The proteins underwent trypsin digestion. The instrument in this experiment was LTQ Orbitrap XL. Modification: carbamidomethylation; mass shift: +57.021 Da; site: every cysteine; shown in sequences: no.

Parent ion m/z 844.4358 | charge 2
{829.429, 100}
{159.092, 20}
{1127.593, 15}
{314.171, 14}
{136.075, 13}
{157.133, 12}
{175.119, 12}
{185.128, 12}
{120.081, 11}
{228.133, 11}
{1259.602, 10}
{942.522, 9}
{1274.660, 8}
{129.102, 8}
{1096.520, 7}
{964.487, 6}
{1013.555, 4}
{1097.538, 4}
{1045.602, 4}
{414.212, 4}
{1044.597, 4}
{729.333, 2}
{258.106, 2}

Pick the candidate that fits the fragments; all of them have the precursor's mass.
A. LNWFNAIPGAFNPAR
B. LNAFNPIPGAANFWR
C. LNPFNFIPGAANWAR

A. Ion matches (b and y): 8 for A, 2 for B and 2 for C.

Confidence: very strong
Annotated peaks:
m/z 175.119: y1
m/z 829.429: y8
m/z 942.522: y9
m/z 1013.555: y10
m/z 1127.593: y11
m/z 1274.660: y12
m/z 228.133: b2
m/z 414.212: b3
m/z 729.333: b6-NH3
m/z 157.133: internal AI-CO
m/z 185.128: internal AI
m/z 120.081: imm F
m/z 159.092: imm W